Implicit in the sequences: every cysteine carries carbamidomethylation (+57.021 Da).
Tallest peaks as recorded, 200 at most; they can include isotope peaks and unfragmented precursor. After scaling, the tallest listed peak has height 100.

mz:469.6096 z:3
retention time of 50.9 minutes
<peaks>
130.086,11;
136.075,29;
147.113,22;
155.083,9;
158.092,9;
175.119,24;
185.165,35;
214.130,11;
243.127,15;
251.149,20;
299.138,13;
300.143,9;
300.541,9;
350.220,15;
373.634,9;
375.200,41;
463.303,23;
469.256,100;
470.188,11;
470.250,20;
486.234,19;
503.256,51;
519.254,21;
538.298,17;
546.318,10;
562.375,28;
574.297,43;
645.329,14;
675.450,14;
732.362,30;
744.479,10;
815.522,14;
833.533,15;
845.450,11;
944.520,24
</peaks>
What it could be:
#1 LVLHVLSAAQAER (confidence 99%)
Formula: C62H107N19O18 | Protein match: Semaphorin-3B (Sema3b, Q62177) | Location: 657-669 | Protein's organism: Mus musculus | Observed mass: 1405.807 Da | Residues the ladder does not order: L1-H4, A11-E12
Annotation:
158.092 → y1-NH3
175.119 → y1
185.165 → a2
243.127 → y4-H2O++
251.149 → int LH
350.220 → int VLH
375.200 → y3
463.303 → b4
486.234 → y4-NH3
503.256 → y4
562.375 → b5
574.297 → y5
645.329 → y6
675.450 → b6
732.362 → y7
744.479 → b7-H2O
815.522 → b8-H2O
833.533 → b8
845.450 → y8
944.520 → y9

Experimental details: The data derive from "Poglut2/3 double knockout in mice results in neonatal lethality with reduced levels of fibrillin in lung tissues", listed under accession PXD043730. Sampled organism(s): Mus musculus. The sample was digested using trypsin. Data were collected with HCD fragmentation on Q Exactive.